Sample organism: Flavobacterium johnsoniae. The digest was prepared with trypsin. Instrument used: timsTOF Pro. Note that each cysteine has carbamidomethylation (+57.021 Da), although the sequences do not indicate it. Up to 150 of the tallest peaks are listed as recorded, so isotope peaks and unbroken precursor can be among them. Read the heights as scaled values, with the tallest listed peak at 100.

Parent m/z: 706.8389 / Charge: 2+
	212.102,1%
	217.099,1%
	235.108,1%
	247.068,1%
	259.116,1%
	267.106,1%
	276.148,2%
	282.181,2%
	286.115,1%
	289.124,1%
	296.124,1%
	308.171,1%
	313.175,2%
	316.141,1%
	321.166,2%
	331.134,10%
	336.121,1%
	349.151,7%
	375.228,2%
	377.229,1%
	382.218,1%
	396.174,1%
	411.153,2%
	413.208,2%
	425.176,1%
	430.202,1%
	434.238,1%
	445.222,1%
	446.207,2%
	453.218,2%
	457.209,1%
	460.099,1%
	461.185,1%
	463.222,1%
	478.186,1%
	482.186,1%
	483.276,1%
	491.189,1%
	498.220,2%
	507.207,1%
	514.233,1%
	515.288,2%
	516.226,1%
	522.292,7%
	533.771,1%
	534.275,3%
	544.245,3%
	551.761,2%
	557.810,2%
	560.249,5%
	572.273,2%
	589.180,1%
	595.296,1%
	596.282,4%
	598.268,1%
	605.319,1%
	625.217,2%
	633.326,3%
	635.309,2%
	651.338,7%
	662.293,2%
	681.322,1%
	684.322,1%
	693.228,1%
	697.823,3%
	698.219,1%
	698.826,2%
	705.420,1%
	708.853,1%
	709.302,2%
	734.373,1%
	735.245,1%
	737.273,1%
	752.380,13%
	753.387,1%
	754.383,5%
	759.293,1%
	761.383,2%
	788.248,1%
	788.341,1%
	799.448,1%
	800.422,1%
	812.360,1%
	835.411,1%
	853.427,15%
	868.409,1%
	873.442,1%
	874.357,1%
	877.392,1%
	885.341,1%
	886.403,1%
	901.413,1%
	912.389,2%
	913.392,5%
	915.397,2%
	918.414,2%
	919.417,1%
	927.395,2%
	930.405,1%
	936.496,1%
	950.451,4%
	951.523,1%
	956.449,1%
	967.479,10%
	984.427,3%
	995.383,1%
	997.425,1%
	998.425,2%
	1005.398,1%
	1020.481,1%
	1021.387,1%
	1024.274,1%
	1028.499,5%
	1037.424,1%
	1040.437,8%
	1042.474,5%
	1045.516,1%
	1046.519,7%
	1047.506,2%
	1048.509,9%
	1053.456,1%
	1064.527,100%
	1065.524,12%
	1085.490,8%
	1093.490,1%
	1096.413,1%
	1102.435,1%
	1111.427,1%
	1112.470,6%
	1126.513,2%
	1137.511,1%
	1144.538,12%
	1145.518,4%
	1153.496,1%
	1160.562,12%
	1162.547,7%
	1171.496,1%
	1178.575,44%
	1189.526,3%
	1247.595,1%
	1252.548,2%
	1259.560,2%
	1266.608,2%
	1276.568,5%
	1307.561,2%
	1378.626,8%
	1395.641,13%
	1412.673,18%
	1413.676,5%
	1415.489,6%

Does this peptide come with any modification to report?
No reportable modification.

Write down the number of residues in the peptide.
Number of residues: 12.

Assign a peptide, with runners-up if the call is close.
FSNPNTTEFVEK (confidence 99%)

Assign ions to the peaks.
y9 1064.527, y10 1178.575, prec 1412.673, y7 853.427, y6 752.380, y9 isotope 1065.524, y10-H2O 1160.562, y8 967.479, b3 349.151, y9-H2O 1046.519, y4 522.292, y5 651.338, prec isotope 1413.676, b5 560.249, y8-NH3 950.451, y5-H2O 633.326, prec-H2O^2 697.823, y9-NH3 1047.506, y3 375.228, b4 446.207, b2 235.108, internal NP 212.102, y11-H2O 1247.595, y6-H2O 734.373, y6 isotope 753.387, b8-NH3 874.357, b2-H2O 217.099, b10 1137.511, y7-H2O 835.411

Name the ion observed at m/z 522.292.
m/z 522.292 is assigned as y4, that is, the last 4 residues (FVEK), charge 1+.

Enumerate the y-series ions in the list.
y3, y4, y5, y6, y7, y8, y9 and y10.

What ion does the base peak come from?
m/z 1064.527 represents y9, namely the last 9 residues (PNTTEFVEK), charge 1+.

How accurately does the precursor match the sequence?
We calculate m/z 706.8383, so the error is +0.9 ppm.